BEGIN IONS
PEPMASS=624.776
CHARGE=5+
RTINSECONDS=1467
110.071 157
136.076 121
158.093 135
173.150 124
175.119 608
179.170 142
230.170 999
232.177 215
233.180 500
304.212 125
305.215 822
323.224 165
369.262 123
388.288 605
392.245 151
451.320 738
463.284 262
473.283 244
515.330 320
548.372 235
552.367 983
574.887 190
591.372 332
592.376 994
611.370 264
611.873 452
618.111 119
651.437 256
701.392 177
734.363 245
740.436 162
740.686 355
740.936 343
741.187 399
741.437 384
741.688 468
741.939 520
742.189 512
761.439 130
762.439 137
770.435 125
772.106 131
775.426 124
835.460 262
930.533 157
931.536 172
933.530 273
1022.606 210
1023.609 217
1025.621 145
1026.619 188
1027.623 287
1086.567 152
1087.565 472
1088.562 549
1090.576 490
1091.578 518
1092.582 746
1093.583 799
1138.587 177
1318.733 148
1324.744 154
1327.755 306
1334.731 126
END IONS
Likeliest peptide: [TMTpro]-K[TMTpro]TEAAATTRK[TMTpro]PESNAVTK[TMTpro]
Conf.: very likely
Elemental formula: C111[13C]28H239N29[15N]8O41
Intensity explained: 14%
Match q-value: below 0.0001
Protein: Microtubule-associated protein 4 (MAP4, P27816)
Position in protein: 959-976
Organism: Homo sapiens
Stretches of unproven order: E3-A15
Peaks accounted for:
451.320 → y1
552.367 → y2
651.437 → y3
761.439 → y16+++
369.262 → b1++
305.215 → whole tag

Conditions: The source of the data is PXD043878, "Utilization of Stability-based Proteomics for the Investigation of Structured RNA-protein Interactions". Sample from Homo sapiens. The peptides come from proteins digested with trypsin. Setup: Orbitrap Exploris 480, HCD.